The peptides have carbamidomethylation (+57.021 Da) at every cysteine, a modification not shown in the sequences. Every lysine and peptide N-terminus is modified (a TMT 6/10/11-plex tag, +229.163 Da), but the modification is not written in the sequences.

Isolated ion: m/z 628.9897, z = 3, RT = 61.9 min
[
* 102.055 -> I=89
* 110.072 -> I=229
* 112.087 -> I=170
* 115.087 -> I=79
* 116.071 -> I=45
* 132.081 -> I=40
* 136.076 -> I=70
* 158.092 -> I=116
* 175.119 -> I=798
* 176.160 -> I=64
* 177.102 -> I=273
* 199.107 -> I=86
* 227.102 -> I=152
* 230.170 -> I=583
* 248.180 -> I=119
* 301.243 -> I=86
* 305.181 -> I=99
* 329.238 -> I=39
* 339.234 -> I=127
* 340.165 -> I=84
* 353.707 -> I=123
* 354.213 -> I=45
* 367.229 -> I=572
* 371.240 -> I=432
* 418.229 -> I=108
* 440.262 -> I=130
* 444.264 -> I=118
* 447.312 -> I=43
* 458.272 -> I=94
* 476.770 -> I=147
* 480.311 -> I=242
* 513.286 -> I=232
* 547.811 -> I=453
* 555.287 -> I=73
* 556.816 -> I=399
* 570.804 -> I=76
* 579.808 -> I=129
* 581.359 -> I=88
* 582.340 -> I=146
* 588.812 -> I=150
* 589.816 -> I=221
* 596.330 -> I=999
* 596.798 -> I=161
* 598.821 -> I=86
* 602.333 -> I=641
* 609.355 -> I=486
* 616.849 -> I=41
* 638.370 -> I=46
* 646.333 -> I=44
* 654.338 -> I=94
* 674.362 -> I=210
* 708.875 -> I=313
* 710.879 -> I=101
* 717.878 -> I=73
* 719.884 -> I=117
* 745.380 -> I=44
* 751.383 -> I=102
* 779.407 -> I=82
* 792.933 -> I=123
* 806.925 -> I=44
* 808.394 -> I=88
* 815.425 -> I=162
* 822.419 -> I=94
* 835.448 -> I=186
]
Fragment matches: 175.119 is y1+ +R | 371.240 is y3+ +PV | 367.229 is b1+ +H | 480.311 is b2+ +I | 609.355 is b3+ +E | 305.181 is b3++ | 353.707 is b4++ +P | 835.448 is b5+ +E | 418.229 is b5++ | 616.849 is b9++ | 674.362 is b10++ +D | 158.092 is y1-NH3+ | 354.213 is y3-NH3+ | 440.262 is y4-H3PO4+ | 555.287 is y5-H3PO4+ | 476.770 is y9-H3PO4++ | 589.816 is y11-H3PO4++ | 654.338 is y12-H3PO4++ | 710.879 is y13-H3PO4++ | 708.875 is b11-H3PO4++ | 339.234 is a1+ | 581.359 is a3+ | 596.330 is p-H3PO4+++ | 199.107 is internal-EP-CO | 227.102 is internal-EP | 102.055 is imm(E) | 110.072 is imm(H) | 112.087 is imm(R-NH3) | 230.170 is whole tag
Assignment: HIEPELAGRDS[+79.9663]PVR
Probability correct: 0.99
Calculated mass: 1883.9458 Da
Explained intensity: 60%
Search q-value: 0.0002
Source protein: Vacuolar fusion protein CCZ1 homolog (Ccz1, Q8C1Y8)
Protein positions: 254-267
Taxon: Mus musculus
Measured neutral mass: 1883.947 Da

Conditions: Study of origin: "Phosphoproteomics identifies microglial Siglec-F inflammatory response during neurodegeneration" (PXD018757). The sample analysed here came from Mus musculus. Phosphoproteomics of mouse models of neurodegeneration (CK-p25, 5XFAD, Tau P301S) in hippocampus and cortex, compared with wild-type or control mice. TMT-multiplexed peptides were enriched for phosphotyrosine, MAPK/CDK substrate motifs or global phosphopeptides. Sample details: method: TMT labelled, phosphopeptide enrichment, LC-MS/MS. The digestion used trypsin. Fragmentation was carried out by HCD.